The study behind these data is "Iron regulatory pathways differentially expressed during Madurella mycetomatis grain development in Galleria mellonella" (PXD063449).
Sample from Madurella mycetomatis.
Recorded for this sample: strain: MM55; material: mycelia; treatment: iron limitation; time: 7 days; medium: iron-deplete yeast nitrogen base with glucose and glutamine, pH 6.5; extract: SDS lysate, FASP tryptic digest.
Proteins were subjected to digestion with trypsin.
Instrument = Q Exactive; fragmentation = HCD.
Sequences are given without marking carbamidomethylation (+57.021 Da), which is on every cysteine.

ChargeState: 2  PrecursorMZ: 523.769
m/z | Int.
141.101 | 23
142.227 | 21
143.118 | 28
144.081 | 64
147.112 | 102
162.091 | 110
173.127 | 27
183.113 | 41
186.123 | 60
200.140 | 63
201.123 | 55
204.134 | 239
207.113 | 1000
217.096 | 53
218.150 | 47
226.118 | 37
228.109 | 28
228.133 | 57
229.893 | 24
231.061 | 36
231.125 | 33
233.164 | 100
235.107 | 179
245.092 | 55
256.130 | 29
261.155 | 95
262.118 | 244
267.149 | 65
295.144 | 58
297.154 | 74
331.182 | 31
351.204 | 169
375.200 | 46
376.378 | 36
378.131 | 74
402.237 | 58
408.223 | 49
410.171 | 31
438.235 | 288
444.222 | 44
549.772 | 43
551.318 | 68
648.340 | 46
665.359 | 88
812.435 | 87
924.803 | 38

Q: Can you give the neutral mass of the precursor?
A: The m/z less the proton mass (1.00728), all multiplied by 2, is 1045.523 Da.

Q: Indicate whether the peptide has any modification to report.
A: The answer is no.

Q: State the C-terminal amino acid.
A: K, that is, lysine.

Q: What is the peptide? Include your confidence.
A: SFFNISFGK
Assignment confidence: 0.99

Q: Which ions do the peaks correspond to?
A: y1+ +K (147.112), y2+ +G (204.134), y3+ +F (351.204), y4+ +S (438.235), y5+ +I (551.318), y6+ +N (665.359), y7+ +F (812.435), b2+ +SF (235.107), y2-H2O+ (186.123), y6-NH3+ (648.340), b2-H2O+ (217.096), a2+ (207.113), int IS-CO (173.127), int IS-H2O (183.113), int NI-CO (200.140), int IS (201.123), int NI (228.133), int FN (262.118), int FF-CO (267.149), int FF (295.144), int FNI (375.200)

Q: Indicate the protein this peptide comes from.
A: PH domain-containing protein (MMYC01_201782, A0A175VVQ1), residues 407 to 415.

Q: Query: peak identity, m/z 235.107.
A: The ion b2+ gives the peak at m/z 235.107; it corresponds to the first 2 residues (SF), charge 1+.